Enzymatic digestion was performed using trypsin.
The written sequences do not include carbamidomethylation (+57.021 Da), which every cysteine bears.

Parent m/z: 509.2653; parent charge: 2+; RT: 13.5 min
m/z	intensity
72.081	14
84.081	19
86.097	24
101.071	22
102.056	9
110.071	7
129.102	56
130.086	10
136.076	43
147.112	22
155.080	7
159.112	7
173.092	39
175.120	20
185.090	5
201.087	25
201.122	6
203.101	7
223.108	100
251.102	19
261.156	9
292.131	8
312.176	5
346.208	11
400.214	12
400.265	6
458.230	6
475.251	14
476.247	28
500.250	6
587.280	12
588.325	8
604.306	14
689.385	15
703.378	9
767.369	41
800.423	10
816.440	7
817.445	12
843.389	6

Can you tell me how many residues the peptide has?
The peptide has 9 residues.

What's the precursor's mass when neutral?
1016.516 Da, the result of (m/z minus 1.00728) times 2.

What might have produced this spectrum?
AEQTIEAQK [almost certain, 99%]

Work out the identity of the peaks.
m/z 84.081: imm. K-NH3
m/z 86.097: imm. L/I
m/z 101.071: imm. Q
m/z 102.056: imm. E
m/z 129.102: y1-H2O
m/z 130.086: y1-NH3
m/z 147.112: y1
m/z 173.092: a2
m/z 201.087: b2
m/z 346.208: y3
m/z 400.214: y7-H2O 2+
m/z 458.230: y4-NH3
m/z 475.251: y4
m/z 689.385: y6
m/z 800.423: y7-NH3
m/z 817.445: y7

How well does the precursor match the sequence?
The calculated value is m/z 509.2642, and the resulting error is +2.2 ppm.

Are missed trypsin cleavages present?
None present.

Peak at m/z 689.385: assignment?
The peak at m/z 689.385 is assigned to y6, which represents the last 6 residues (TIEAQK), charge 1+.

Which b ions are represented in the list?
b2.